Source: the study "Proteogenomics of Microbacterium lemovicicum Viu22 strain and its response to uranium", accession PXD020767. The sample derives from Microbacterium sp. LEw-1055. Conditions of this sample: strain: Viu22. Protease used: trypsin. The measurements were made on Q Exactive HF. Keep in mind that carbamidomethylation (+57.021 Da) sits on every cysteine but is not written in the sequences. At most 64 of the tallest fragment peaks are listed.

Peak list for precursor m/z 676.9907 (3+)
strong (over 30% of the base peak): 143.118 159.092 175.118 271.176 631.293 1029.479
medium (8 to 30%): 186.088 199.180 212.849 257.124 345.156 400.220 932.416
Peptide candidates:
1. AGGITGWQQTPSVDGHFDR (90%)
Elemental formula: C88H129N27O29
Theoretical neutral mass: 2027.9450 Da
Precursor error: +2.6 ppm
Share of listed intensity explained: 71%
Bonds covered: 6 of 18
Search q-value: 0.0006
Neutral mass: 2027.950 Da
Residues the ladder does not order: A1-G3, I4-T5, G6-T10, S12-D14, G15-D18
Annotated peaks: 159.092 imm(W), 1029.479 y9, 175.118 y1, 631.293 y5, 186.088 b3, 932.416 y8, 257.124 QQ internal, 345.156 TGW internal, 400.220 b5